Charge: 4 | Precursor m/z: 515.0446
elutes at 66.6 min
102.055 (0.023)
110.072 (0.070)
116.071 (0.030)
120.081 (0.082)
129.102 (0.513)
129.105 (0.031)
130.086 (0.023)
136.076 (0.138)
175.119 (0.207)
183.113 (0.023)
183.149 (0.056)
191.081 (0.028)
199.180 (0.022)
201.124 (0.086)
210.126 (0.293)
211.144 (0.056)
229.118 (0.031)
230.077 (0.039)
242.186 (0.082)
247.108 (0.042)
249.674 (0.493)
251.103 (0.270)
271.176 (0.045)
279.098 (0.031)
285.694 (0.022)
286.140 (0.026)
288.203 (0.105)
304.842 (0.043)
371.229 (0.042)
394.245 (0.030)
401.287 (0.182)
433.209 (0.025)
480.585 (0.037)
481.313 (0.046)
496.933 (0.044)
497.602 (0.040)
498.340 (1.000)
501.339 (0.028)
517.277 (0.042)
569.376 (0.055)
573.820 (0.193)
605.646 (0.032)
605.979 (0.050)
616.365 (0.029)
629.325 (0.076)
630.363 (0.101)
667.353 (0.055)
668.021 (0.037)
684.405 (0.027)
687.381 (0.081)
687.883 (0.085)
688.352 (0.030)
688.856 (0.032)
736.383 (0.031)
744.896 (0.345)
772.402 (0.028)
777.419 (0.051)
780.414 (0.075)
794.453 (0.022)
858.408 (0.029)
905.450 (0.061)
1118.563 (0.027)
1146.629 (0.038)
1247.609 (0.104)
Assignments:
y1 +R: 175.12
y2 +I: 288.20
y3 +L: 401.29
y4 +P: 498.34
y4 2+: 249.67
y5 +A: 569.38
y6 +D: 684.41
b2 +IK: 242.19
b3 +E: 371.23
b6 2+ +FIR: 394.25
b9 +PFD: 1146.63
b9 2+: 573.82
b10 2+ +L: 630.36
b11 2+ +N: 687.38
b12 2+ +D: 744.90
b12 3+: 496.93
b13 2+ +A: 780.41
y2-NH3: 271.18
y4-NH3: 481.31
b12-NH3 2+: 736.38
int PL-CO: 183.15
int DL-CO: 201.12
int PL: 211.14
int DL: 229.12
int ND: 230.08
imm. E: 102.06
imm. F: 120.08
b11 2+ isotope: 687.88
Matches: {"IKEFIRPFDLNDAPLIR": "high"}
Monoisotopic mass: 2056.1469 Da | Mass error: +1.1 ppm | Cleavages seen: 11 of 16 | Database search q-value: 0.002 | Protein match: Surfactin synthase subunit 2 (srfAB, Q04747) | Position in protein: 2187-2203 | Taxon: Bacillus subtilis

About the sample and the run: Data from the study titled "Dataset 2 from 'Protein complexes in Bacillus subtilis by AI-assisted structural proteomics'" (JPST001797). Sample organism: Bacillus subtilis subsp. subtilis str. 168. Sample details: strain: 168; material: cell debris (insoluble fraction); treatment: in-cell crosslinking with DSSO; fraction: SCX 14. Enzymatic digestion was performed using trypsin. Recorded on Q Exactive HF.